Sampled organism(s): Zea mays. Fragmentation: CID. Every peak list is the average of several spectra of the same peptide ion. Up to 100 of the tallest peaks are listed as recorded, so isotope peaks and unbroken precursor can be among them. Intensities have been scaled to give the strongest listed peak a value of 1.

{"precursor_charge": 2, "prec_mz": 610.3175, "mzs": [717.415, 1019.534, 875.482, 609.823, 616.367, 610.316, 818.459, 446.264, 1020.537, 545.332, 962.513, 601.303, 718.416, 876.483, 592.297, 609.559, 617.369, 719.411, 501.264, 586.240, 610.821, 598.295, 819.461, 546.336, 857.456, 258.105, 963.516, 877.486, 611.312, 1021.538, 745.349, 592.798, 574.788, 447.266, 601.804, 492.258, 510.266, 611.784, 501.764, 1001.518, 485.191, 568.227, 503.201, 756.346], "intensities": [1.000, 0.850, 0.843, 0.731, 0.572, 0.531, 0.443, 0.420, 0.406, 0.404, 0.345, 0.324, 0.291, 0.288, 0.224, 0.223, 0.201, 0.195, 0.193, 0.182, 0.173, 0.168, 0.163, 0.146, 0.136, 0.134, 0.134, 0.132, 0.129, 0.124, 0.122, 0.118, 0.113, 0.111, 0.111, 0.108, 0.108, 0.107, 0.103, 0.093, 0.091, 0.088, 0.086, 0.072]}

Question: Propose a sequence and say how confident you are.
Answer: AEGSGTTAVSALR
Match probability: 99%

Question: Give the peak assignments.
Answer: y4 446.264 | y5 +V 545.332 | y6 +A 616.367 | y7 +T 717.415 | y8 +T 818.459 | y9 +G 875.482 | y10 +S 962.513 | y11 +G 1019.534 | y11++ 510.266 | y12++ +E 574.788 | b3 +AEG 258.105 | b6 +SGT 503.201 | y11-H2O 1001.518 | y11-H2O++ 501.264 | b6-H2O 485.191 | b7-H2O 586.240 | b9-H2O 756.346 | parent-H2O++ 601.303 | parent++ 610.316 | y4 iso1 447.266 | y11-H2O++ iso1 501.764 | y5 iso1 546.336 | parent-H2O++ iso1 601.804 | parent++ iso1 610.821 | y6 iso1 617.369 | y7 iso1 718.416 | y7 iso2 719.411 | y8 iso1 819.461 | y9 iso1 876.483 | y9 iso2 877.486 | y10 iso1 963.516 | y11 iso1 1020.537 | y11 iso2 1021.538

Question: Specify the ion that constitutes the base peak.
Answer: The ion y7 accounts for m/z 717.415: the last 7 residues (TAVSALR), charge 1+.

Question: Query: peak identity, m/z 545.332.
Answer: Identity of m/z 545.332: y5 - the last 5 residues (VSALR), charge 1+.

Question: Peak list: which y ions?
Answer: y4, y5, y6, y7, y8, y9, y10, y11 and y12.